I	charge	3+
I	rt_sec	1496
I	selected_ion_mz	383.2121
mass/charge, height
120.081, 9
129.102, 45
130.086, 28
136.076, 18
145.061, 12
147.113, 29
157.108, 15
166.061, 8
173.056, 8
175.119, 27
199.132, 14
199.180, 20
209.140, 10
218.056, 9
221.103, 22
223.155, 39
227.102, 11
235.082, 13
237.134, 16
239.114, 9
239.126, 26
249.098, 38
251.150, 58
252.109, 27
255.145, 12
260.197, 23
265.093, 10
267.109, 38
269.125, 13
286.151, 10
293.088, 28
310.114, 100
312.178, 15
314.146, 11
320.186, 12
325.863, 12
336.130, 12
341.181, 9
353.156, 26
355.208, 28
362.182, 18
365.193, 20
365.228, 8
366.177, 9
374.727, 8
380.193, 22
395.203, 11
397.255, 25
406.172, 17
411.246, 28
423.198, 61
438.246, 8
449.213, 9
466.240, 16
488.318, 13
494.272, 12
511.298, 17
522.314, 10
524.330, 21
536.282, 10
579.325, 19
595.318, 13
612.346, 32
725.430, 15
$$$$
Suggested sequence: (+43.01)-EHLLTNHLK
Conf.: 99%
Chemical formula: C50H82N16O15 | Intensity explained: 43% | Precursor neutral mass: 1146.614 Da
Peak labels:
310.11  b2
423.20  b3
129.10  y1-H2O
612.35  y5
147.11  y1
130.09  y1-NH3
411.25  y7-NH3 2+
353.16  int. TNH
397.26  y3
260.20  y2
365.19  int. NHL
511.30  y4
466.24  int. LTNH
725.43  y6
199.13  y3 2+
595.32  y5-NH3
494.27  y4-NH3
145.06  a1
325.86  y8 3+
395.20  a3
536.28  b4
173.06  b1

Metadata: The biological source of the sample is Homo sapiens. Experimental condition: clinical group: histologically normal; time: adult; material: natural killer cells; extract: basic reversed-phase peptide fractionation; method: basic reversed-phase fractionation, LTQ Orbitrap Elite; fraction: 12. Peptides were produced with trypsin as the protease. Fragmentation mode: HCD.